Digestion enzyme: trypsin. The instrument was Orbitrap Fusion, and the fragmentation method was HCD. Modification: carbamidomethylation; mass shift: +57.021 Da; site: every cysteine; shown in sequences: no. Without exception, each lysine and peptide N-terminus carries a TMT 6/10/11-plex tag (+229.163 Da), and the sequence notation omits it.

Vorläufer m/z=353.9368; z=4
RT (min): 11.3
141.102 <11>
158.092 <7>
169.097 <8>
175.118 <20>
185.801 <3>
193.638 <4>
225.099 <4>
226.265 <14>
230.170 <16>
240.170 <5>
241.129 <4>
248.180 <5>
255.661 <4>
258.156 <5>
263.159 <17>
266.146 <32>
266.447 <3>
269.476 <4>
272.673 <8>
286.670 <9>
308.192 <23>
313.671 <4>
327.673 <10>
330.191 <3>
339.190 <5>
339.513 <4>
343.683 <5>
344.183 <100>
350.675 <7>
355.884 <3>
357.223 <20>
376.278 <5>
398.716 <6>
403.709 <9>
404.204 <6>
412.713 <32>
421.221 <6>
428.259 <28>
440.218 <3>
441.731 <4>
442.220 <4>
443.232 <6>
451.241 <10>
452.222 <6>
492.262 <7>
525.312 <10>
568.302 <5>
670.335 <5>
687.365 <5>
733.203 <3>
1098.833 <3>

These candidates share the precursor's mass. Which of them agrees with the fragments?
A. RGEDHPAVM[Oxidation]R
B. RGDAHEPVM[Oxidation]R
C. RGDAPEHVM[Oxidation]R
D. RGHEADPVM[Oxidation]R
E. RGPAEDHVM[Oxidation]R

A; RGEDHPAVM[Oxidation]R. Count the b and y ions that match: 8 for A, 3 for B, 3 for C, 3 for D and 3 for E.

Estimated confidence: confident
Peak annotations: y1-NH3 158.092; y1 175.118; b1^2 193.638; whole tag 230.170; y2-CH4SO 258.156; b3^2 286.670; b4^2 344.183; y3-CH4SO 357.223; b5-H2O^2 403.709; b5^2 412.713; y3 421.221; y4-CH4SO 428.259; y4 492.262; y5-CH4SO 525.312; b4-NH3 670.335; b4 687.365